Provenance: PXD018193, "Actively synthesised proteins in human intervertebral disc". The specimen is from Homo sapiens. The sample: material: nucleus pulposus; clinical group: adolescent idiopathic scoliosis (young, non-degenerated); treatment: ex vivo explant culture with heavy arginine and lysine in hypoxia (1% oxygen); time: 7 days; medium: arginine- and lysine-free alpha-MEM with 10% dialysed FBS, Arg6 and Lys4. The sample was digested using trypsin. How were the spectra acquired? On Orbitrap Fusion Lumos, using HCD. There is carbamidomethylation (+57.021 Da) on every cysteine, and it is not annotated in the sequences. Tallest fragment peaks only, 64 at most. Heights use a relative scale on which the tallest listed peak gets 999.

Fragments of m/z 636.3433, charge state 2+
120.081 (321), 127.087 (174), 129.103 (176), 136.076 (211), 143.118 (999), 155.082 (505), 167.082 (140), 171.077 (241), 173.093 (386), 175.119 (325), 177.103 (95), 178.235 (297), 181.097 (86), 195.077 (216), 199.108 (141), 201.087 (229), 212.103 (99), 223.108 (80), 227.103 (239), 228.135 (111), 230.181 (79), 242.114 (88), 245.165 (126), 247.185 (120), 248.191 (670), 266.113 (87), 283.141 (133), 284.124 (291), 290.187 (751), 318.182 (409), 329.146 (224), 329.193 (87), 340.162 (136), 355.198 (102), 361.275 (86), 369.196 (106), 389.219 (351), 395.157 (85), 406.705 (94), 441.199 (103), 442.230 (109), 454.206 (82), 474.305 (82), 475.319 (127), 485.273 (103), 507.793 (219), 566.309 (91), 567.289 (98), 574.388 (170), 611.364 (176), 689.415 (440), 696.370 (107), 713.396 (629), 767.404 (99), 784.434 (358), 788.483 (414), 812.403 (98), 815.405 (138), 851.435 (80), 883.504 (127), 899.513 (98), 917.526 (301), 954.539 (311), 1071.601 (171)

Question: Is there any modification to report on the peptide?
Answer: Yes, the peptide has a SILAC label on K12.

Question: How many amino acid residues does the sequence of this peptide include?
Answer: The peptide has 12 residues.

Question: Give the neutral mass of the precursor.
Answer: Using (m/z − 1.00728) × 2, the mass is 1270.672 Da.

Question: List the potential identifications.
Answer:
  AEGPEVDVNLPK(+4) (99%)

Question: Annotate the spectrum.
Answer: y2 at 248.191 | y3 at 361.275 | y4 at 475.319 | y5 at 574.388 | y6 at 689.415 | y7 at 788.483 | y8 at 917.526 | y9²⁺ at 507.793 | y10 at 1071.601 | b2 at 201.087 | y2-H2O at 230.181 | y8-H2O at 899.513 | a2 at 173.093 | int EGP-H2O at 266.113 | int EGP at 284.124 | int DVN at 329.146 | int PEVD at 441.199 | int DVNL at 442.230

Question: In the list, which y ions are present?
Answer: y2, y3, y4, y5, y6, y7, y8, y9 and y10.